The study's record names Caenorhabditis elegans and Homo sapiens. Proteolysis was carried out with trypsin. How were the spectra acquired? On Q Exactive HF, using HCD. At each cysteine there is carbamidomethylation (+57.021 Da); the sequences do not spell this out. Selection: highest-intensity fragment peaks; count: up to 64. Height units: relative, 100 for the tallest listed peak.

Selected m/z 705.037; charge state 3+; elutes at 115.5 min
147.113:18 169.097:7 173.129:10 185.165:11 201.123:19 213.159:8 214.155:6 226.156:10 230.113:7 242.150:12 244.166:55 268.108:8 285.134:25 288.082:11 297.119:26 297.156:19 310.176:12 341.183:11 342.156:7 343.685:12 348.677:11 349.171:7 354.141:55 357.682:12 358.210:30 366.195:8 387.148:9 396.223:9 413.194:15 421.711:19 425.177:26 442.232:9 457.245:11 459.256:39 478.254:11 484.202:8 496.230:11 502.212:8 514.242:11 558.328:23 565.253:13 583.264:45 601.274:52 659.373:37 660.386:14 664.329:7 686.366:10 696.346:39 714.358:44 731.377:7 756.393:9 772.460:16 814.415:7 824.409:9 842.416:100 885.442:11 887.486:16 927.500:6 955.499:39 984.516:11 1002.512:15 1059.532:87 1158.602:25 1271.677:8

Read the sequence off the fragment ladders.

The precursor has m/z 705.037 and charge 3+, which gives a neutral mass of 2112.089 Da.

y ladder (C-terminus first), start = water + proton (19.018):
y1 147.113: +128.095 = K
y2 244.166: +97.053 = P
y3 358.210: +114.044 = N
y4 459.256: +101.046 = T
y5 558.328: +99.072 = V
y6 659.373: +101.045 = T
y7 772.460: +113.087 = L/I
y8 887.486: +115.026 = D
y9 1002.512: +115.026 = D
y10 1059.532: +57.020 = G
y11 1158.602: +99.070 = V
y12 1271.677: +113.075 = L/I
Last y -> MH+ (whole peptide): 841.42 = a gap (residues unknown)

b series, read from the N-terminus, beginning at a proton (1.007):
b2 285.134: +284.127 = a gap that may be F + H (this step gives no order)
b3 342.156: +57.022 = G
b4 413.194: +71.038 = A
b5 514.242: +101.048 = T
b6 601.274: +87.032 = S
b7 714.358: +113.084 = L/I
b8 842.416: +128.058 = Q
b9 955.499: +113.083 = L/I

Combined: <gap 284.127>GATSLQLVGDDLTVTNPK. These steps give only the mass of each gap. Any L could be I.

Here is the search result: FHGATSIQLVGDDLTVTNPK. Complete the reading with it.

The gap of 284.127 is FH, calculated 284.127.
Whole peptide: calculated 2112.085 Da, measured 2112.089.

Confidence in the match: 99%
Matched peaks: 147.113 y1+; 244.166 y2+; 358.210 y3+; 459.256 y4+; 558.328 y5+; 659.373 y6+; 772.460 y7+; 887.486 y8+; 1002.512 y9+; 1059.532 y10+; 1158.602 y11+; 1271.677 y12+; 285.134 b2+; 342.156 b3+; 413.194 b4+; 514.242 b5+; 601.274 b6+; 714.358 b7+; 357.682 b7++; 842.416 b8+; 421.711 b8++; 955.499 b9+; 478.254 b9++; 226.156 y2-H2O+; 341.183 y3-NH3+; 442.232 y4-NH3+; 496.230 b5-H2O+; 583.264 b6-H2O+; 696.346 b7-H2O+; 348.677 b7-H2O++; 824.409 b8-H2O+; 686.366 a7+; 814.415 a8+; 927.500 a9+; 173.129 int. SI-CO; 185.165 int. LV-CO; 201.123 int. SI; 213.159 int. LV; 214.155 int. IQ-CO; 230.113 int. GAT; 242.150 int. IQ; 288.082 int. GDD